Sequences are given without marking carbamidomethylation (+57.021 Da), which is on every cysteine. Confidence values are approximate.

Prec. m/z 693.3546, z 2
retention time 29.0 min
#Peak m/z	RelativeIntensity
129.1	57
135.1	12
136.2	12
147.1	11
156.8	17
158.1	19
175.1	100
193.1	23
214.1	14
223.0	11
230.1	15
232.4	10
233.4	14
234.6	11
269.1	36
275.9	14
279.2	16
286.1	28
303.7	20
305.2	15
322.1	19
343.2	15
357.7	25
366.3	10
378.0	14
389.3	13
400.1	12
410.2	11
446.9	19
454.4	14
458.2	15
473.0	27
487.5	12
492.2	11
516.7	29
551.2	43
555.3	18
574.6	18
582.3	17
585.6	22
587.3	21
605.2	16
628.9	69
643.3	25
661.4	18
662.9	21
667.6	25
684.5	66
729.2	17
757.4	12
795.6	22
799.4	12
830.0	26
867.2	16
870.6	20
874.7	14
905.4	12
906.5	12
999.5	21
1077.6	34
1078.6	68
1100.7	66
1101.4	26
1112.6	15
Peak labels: {"158.1": "y1-NH3", "175.1": "y1", "269.1": "b2-NH3", "286.1": "b2", "366.3": "b3-NH3", "551.2": "y10^2", "628.9": "y11^2", "870.6": "b8", "874.7": "y8", "999.5": "b9", "1100.7": "y10", "1112.6": "b10"}
Potential peptides: {"ERPETAADEIVR": 0.99}
Mods: none | Formula: C57H96N18O22 | Calculated mass: 1384.6947 Da | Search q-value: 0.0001 | Observed mass: 1384.695 Da

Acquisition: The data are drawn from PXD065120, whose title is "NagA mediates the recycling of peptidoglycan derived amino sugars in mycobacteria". Sample: Mycolicibacterium smegmatis. Sample details: material: whole cells; medium: Middlebrook 7H9; time: mid-exponential phase (OD600 0.8); genotype: wild type. Digested with trypsin. Instrument of acquisition: Orbitrap Fusion. Fragment masses are of low resolution, good to about 0.5 m/z.